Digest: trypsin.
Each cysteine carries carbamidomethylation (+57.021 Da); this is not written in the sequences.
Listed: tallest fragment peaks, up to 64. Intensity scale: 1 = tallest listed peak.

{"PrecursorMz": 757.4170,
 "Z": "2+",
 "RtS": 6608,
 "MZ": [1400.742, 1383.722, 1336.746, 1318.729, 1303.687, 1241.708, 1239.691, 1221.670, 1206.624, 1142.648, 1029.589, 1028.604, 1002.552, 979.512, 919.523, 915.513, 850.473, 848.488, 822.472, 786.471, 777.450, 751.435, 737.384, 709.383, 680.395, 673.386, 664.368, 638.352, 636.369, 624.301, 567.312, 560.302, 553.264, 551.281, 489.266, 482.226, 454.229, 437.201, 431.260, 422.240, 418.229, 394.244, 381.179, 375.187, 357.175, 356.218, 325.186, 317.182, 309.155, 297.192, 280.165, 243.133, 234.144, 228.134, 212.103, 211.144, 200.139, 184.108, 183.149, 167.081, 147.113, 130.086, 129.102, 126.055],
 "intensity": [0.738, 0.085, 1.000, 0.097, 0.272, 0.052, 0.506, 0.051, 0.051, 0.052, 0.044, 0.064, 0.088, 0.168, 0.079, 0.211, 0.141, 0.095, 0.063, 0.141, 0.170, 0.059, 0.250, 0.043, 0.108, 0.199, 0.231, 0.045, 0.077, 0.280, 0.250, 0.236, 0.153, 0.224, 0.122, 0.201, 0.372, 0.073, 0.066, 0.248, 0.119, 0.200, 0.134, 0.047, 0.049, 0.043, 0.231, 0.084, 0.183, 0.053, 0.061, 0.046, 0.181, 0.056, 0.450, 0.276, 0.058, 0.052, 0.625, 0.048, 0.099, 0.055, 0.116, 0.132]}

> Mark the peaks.
y1 +K (147.113), y2 +S (234.144), y3 +M[Oxidation] (381.179), y4 +T (482.226), y5 +A (553.264), y6 +A (624.301), y7 +I (737.384), y8 +I (850.473), y9 +E (979.512), y12 +PNI (1303.687), y13 +P (1400.742), b2 +LP (211.144), b4 +PN (422.240), b6 +IE (664.368), b7 +I (777.450), y1-H2O (129.102), y1-NH3 (130.086), y3-CH4SO (317.182), y4-CH4SO (418.229), y5-CH4SO (489.266), y6-CH4SO (560.302), y7-CH4SO (673.386), y8-CH4SO (786.471), y9-CH4SO (915.513), y12-CH4SO (1239.691), y13-CH4SO (1336.746), y13-NH3 (1383.722), a2 (183.149), a4 (394.244), a6 (636.369), int PN-CO (184.108), int NI-CO (200.139), int PN (212.103), int NI (228.134), int IE (243.133), int PPN (309.155), int PNI (325.186), int IEI (356.218), int NIE (357.175), int PNIE (454.229), int PPNIE (551.281), int PNIEI (567.312), int PNIEII (680.395)

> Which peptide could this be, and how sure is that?
LPPNIEIIAATM[Oxidation]SK
How sure: 99%

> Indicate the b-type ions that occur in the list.
b2, b4, b6 and b7.

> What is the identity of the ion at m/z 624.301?
The identity of the m/z 624.301 peak is y6: the last 6 residues (AATMSK), charge 1+.

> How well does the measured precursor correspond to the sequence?
Theory gives m/z 757.4184; the error is then -1.8 ppm.

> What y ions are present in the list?
y1, y2, y3, y4, y5, y6, y7, y8, y9, y12 and y13.